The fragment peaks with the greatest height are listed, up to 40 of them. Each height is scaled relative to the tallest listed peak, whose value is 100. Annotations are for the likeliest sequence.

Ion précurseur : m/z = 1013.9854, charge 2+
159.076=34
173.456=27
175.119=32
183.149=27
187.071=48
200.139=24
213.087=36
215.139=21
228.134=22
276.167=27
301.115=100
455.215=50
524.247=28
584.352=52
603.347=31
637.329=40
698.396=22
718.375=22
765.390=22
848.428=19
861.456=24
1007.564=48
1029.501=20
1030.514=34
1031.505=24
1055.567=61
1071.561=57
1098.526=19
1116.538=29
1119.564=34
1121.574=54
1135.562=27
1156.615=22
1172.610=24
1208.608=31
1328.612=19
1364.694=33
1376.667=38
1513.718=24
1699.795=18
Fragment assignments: y1 +R = 175.12, y2 +T = 276.17, y10 = 1119.56, y10-CH4SO = 1055.57, y11-CH4SO = 1156.62
Peptide: SVDTSM(ox)GLTPLQGLM(ox)MGTR
How sure: very weak, 30%
Competing matches: SVDTSM(ox)GLTPLQGLMM(ox)GTR [very weak, 20%]; SVDTSMGLTPLQGLM(ox)M(ox)GTR [very weak, 10%]; another sequence or form [weak, 40%]
Too few site-determining ions to place the modification firmly.
Measured neutral mass: 2025.956 Da
Probable second peptide in the scan: DANIPLEDVTYINAHGTSTPTNDVVETR/3 at m/z 1014.82, with b2 = 187.07, b3 = 301.12, y5 = 603.35, y6 = 718.38, y9 = 1030.51, y13 = 1376.67, y14 = 1513.72

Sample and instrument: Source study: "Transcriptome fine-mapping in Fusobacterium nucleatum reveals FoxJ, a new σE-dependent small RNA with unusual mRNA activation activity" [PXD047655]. Sampled organism(s): Fusobacterium nucleatum subsp. nucleatum ATCC 23726. Conditions of this sample: strain: ATCC 23726; material: cells; genome: NZ_CP028109.1. Protease: trypsin. Spectra were acquired by HCD fragmentation; the instrument was Orbitrap Fusion.